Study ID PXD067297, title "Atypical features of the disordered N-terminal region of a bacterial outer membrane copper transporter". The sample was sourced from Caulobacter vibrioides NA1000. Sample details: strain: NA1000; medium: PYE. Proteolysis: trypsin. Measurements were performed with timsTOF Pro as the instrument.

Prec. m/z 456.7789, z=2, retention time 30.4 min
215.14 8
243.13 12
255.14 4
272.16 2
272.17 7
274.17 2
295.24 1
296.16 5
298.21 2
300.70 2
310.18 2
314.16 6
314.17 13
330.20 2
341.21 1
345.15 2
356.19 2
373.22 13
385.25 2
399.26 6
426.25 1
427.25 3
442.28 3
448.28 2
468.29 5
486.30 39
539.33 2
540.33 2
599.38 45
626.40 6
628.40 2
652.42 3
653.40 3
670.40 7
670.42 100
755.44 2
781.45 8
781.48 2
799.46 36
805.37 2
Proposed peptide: LEALITPR (99%)
Mods: none
Calculated mass: 911.5440 Da
Precursor error: -0.8 ppm
Explained intensity: 86%
Cleavages seen: 6 of 7
Species: Caulobacter vibrioides
Fragment matches: 670.42 y6, 599.38 y5, 486.30 y4, 799.46 y7, 314.17 b3, 373.22 y3, 243.13 b2, 781.45 y7-H2O, 215.14 a2, 272.17 y2, 399.26 a4, 468.29 y4-H2O, 296.16 b3-H2O, 255.14 y2-NH3, 652.42 y6-H2O, 427.25 b4, 653.40 y6-NH3, 540.33 b5, 356.19 y3-NH3, 298.21 internal-ALI